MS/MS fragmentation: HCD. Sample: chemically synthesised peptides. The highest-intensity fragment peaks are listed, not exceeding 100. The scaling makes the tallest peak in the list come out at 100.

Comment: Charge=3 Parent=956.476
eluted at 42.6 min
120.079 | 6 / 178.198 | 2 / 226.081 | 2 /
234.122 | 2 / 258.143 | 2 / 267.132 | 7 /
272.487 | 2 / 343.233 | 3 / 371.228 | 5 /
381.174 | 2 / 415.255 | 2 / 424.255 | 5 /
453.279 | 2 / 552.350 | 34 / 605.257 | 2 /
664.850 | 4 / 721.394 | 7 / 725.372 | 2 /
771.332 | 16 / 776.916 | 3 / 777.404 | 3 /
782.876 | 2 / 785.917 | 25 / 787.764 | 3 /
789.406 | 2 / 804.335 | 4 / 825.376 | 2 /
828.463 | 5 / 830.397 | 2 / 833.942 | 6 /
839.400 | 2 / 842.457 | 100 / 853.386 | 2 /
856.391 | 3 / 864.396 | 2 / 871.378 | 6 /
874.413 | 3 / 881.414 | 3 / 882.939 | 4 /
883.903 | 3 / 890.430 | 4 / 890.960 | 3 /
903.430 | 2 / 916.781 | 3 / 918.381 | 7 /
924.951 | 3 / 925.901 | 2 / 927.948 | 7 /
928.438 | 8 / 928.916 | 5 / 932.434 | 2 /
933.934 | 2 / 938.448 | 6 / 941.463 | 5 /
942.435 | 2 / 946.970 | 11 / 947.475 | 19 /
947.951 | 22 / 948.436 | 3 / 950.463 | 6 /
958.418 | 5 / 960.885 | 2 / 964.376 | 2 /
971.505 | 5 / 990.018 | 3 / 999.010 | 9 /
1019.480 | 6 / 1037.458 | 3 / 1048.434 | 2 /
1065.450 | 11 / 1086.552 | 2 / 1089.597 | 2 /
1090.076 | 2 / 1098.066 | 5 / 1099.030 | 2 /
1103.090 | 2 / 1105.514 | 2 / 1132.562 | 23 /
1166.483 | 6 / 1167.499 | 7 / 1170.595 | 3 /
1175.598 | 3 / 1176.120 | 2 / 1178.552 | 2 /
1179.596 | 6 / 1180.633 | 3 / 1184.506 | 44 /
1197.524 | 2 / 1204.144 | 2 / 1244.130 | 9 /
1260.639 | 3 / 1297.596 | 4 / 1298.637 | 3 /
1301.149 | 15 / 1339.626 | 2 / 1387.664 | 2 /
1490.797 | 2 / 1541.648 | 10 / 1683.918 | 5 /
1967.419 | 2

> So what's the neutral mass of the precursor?
Evaluating 3 × (m/z − 1.00728) gives 2866.406 Da.

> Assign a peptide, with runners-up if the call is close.
KPQVVPPPQQNDLEIPESPTYENFT
Est. probability: 0.98

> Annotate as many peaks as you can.
120.079 -> imm F | 267.132 -> y2 | 381.174 -> y3 | 424.255 -> int PQVV | 453.279 -> b4 | 552.350 -> b5 | 605.257 -> int PTYEN | 664.850 -> b12++ | 721.394 -> b13++ | 776.916 -> b14-H2O++ | 777.404 -> b14-NH3++ | 785.917 -> b14++ | 833.942 -> b15-NH3++ | 842.457 -> b15++ | 853.386 -> y7-H2O | 871.378 -> y7 | 950.463 -> precursor-H2O+++ | 958.418 -> y8 | 990.018 -> b18-H2O++ | 999.010 -> b18++ | 1098.066 -> b20++ | 1166.483 -> y10-H2O | 1167.499 -> y10-NH3 | 1170.595 -> b21-H2O++ | 1179.596 -> b21++ | 1184.506 -> y10 | 1244.130 -> b22++ | 1297.596 -> y11 | 1301.149 -> b23++ | 1683.918 -> b15

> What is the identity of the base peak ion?
Identity of m/z 842.457: b15++ - the first 15 residues (KPQVVPPPQQNDLEI), charge 2+.

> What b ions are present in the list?
b4, b5, b12, b13, b14, b15, b18, b20, b21, b22 and b23.

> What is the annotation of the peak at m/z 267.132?
At m/z 267.132 the ion is y2, which denotes the last 2 residues (FT), charge 1+.

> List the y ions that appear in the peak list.
y2, y3, y7, y8, y10 and y11.